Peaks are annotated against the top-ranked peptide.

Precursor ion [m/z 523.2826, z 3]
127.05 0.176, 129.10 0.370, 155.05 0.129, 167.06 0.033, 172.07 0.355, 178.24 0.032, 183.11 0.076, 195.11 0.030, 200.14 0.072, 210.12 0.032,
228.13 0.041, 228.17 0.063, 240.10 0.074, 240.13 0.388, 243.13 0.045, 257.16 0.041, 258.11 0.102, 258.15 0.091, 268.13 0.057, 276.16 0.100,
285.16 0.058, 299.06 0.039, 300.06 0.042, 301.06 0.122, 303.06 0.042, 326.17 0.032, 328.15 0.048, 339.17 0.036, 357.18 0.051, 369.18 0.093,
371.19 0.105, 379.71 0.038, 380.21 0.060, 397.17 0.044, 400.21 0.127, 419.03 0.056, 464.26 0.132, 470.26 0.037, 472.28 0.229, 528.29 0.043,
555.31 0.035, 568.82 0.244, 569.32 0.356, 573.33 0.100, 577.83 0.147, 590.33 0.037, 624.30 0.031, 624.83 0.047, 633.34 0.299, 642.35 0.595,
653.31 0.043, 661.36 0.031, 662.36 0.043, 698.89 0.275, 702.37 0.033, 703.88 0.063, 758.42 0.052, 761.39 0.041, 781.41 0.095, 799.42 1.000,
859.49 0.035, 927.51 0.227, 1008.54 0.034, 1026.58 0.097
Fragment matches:
129.10 → y1-18
155.05 → b2-17
172.07 → b2
200.14 → internal NI-28
228.13 → internal NI
228.17 → internal VK
240.10 → internal EQ-18
243.13 → internal IE
257.16 → a3
258.11 → internal EQ
258.15 → y2-18
268.13 → b3-17
276.16 → y2
285.16 → b3
326.17 → internal PVE
328.15 → internal PET
339.17 → internal NIE-18
357.18 → internal NIE
371.19 → internal IEQ
397.17 → b4-17
400.21 → y7(2+)
464.26 → y8(2+)
470.26 → internal IEQV
472.28 → y4
555.31 → y5-18
568.82 → y10-18(2+)
569.32 → y10-17(2+)
573.33 → y5
577.83 → y10(2+)
624.30 → b6-17
633.34 → y11-18(2+)
642.35 → y11(2+)
653.31 → internal PETPVE
698.89 → y12(2+)
702.37 → y6
781.41 → y7-18
799.42 → y7
927.51 → y8
1026.58 → y9
Interpretation: GNIEQVKPETPVEK, 99%
Elemental formula: C68H114N18O24
Mass error: +0.4 ppm
Bond coverage: 10 of 13
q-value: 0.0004

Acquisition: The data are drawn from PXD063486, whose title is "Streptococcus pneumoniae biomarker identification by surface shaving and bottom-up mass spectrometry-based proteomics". Derived from Streptococcus pneumoniae. Experimental condition: strain: CCUG 17113; material: intact cells (surface-shaved peptides); medium: Columbia agar with 5% horse blood; time: 18 h (stationary phase); extract: trypsin surface shaving; method: Orbitrap Fusion Lumos, DDA. The sample was digested using trypsin.